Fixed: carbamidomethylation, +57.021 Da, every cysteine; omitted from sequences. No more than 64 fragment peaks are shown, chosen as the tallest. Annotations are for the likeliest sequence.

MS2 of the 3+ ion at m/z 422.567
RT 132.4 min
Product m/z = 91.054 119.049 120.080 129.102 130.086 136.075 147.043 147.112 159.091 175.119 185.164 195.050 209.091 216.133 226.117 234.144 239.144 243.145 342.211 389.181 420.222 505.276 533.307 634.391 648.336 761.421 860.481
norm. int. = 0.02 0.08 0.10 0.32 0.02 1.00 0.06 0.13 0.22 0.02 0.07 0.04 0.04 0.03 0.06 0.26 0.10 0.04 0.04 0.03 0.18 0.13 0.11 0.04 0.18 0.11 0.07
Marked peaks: 129.102 = y1-H2O, 130.086 = y1-NH3, 136.075 = imm Y, 147.112 = y1, 159.091 = imm W, 216.133 = y2-H2O, 234.144 = y2, 243.145 = int NK, 342.211 = int NKV, 389.181 = b3-NH3, 420.222 = y3, 505.276 = b4, 533.307 = y4, 648.336 = y5, 761.421 = y6, 860.481 = y7
Suggested sequence: YNKVIDLWSK - 99%
Elemental formula: C60H92N14O16; Monoisotopic mass: 1264.6816 Da; Intensity explained: 82%; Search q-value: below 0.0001; Neutral mass: 1264.679 Da; Order not shown by the fragments: Y1-K3

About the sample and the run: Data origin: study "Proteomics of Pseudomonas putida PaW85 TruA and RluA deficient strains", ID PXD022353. Species: Pseudomonas putida KT2440. The sample was digested using trypsin. What were the spectra measured on? LTQ Orbitrap XL.